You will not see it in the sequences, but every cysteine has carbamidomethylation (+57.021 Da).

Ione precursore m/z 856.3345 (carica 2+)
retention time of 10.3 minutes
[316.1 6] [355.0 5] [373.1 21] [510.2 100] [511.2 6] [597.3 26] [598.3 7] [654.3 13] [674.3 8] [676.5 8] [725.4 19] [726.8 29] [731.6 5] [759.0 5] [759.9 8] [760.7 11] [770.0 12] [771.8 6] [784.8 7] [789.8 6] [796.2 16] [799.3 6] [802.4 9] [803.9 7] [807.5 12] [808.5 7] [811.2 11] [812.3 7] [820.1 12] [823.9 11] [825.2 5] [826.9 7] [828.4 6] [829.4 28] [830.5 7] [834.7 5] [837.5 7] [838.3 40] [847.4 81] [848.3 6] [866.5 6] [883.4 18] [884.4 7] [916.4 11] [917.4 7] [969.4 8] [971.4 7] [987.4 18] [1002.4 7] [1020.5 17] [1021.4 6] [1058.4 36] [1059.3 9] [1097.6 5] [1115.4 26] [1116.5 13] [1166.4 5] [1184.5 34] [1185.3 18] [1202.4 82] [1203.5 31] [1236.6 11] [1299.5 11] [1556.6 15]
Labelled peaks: 316.1 y2; 510.2 y4; 511.2 y4 13C; 597.3 y5; 598.3 y5 13C; 654.3 y6; 674.3 b7-H2O; 676.5 y13++; 725.4 y7; 726.8 y14++; 829.4 b8; 830.5 b8 13C; 847.4 precursor-H2O++; 883.4 y9; 884.4 y9 13C; 916.4 b9; 917.4 b9 13C; 969.4 b10-H2O; 987.4 b10; 1002.4 y10-H2O; 1020.5 y10; 1021.4 y10 13C; 1058.4 b11; 1059.3 b11 13C; 1115.4 b12; 1116.5 b12 13C; 1184.5 b13-H2O; 1185.3 b13-H2O 13C; 1202.4 b13; 1203.5 b13 13C; 1236.6 y12; 1299.5 b14; 1556.6 b16
Peptide: GSDTDSEHSAAGSPPCH, 99%
Modified residues: only the fixed ones
Formula: C66H98N22O30S
Matched intensity: 72%
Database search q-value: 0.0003
Precursor neutral mass: 1710.654 Da
Specificity: one end was not made by the enzyme

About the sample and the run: Sample details: run type: standard; material: synthetic tryptic peptide pool. Acquisition: CID on Orbitrap Fusion ETD. Expect fragment mass errors of up to 0.5 m/z. The peptides are synthetic standards.